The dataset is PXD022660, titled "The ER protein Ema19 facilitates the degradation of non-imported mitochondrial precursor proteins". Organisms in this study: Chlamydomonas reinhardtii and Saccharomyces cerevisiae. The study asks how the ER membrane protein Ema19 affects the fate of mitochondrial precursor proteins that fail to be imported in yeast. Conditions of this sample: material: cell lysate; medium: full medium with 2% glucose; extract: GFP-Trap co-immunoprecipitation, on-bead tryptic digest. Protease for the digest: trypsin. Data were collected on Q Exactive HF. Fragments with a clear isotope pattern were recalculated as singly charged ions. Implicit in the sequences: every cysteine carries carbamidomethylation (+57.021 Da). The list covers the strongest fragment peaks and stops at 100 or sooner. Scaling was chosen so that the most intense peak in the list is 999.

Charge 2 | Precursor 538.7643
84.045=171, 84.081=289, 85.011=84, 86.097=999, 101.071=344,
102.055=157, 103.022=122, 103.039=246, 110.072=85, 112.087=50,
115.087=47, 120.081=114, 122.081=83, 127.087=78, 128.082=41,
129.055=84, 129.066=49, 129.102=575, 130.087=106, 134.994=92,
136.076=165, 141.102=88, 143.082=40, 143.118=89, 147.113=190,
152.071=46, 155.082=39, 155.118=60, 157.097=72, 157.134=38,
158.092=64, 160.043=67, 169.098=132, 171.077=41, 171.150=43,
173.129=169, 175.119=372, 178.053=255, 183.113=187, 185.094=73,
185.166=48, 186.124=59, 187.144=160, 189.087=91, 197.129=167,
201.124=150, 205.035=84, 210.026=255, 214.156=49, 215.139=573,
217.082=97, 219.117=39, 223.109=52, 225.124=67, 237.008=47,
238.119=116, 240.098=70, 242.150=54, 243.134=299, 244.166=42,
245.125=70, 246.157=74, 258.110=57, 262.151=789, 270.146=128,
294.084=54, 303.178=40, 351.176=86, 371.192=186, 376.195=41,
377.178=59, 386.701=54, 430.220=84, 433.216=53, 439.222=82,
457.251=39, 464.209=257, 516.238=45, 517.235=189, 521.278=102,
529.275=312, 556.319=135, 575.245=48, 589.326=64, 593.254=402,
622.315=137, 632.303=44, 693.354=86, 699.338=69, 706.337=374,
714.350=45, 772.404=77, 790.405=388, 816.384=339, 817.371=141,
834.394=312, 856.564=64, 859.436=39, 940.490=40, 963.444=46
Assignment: LEQLESDSR
Assignment confidence: 99%
Elemental formula: C43H73N13O19
Calculated monoisotopic mass: 1075.5146 Da
Precursor mass error: -0.5 ppm
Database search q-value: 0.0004
Protein: Casein kinase II subunit beta' (CKB2, P38930)
Residues: 99-107
Taxon: Saccharomyces cerevisiae
Precursor neutral mass: 1075.514 Da
Order not shown by the fragments: none
Peak annotations: 84.045 (immonium E-H2O), 86.097 (immonium L/I), 101.071 (immonium Q), 102.055 (immonium E), 112.087 (immonium R-NH3), 158.092 (y1-NH3), 175.119 (y1), 215.139 (a2), 225.124 (b2-H2O), 243.134 (b2), 245.125 (y2-NH3), 262.151 (y2), 371.192 (b3), 377.178 (y3), 464.209 (y4), 575.245 (y5-H2O), 593.254 (y5), 706.337 (y6), 816.384 (y7-H2O), 817.371 (y7-NH3), 834.394 (y7), 963.444 (y8)